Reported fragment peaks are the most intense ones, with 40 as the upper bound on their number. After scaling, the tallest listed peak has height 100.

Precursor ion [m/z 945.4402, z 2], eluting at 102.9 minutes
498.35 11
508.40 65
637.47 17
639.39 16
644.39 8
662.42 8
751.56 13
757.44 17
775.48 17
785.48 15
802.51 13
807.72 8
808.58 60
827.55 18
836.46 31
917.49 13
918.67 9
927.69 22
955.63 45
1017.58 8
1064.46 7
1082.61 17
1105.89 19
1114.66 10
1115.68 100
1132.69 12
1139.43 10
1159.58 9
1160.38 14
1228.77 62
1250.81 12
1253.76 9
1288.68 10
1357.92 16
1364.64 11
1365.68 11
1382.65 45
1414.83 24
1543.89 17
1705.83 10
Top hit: SMQEGELC[+57.0215]FGNEPLLR[+10.0083]
Match probability: 99%
Calculated monoisotopic mass: 1888.8687 Da
Precursor error: -1.5 ppm
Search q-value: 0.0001
Protein's organism: Staphylococcus aureus
Annotation:
y9	1115.68
y4	508.40
y10	1228.77
y7	808.58
b12	1382.65
y8	955.63
y14++	836.46
y12	1414.83
y14-H2O++	827.55
b7-H2O	757.44
y5	637.47
b9	1082.61
b7	775.48
y13	1543.89
y11	1357.92
y6	751.56
b8-H2O	917.49
b12-NH3	1365.68
b12-H2O	1364.64
b15	1705.83
b10	1139.43
b11	1253.76
b8-H2O 13C	918.67
b6	662.42
b6-H2O	644.39
b9-H2O	1064.46

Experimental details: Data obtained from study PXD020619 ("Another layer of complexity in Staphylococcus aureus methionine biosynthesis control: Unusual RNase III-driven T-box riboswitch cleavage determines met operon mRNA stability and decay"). Sample from Staphylococcus aureus subsp. aureus str. Newman. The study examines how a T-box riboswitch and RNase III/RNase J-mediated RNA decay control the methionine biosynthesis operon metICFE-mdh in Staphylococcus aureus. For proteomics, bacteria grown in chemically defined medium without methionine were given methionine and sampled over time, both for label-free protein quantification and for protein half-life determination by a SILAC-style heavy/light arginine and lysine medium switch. Protein digestion was performed with trypsin. Fragmentation type: CID. Expect fragment mass errors of up to 0.5 m/z.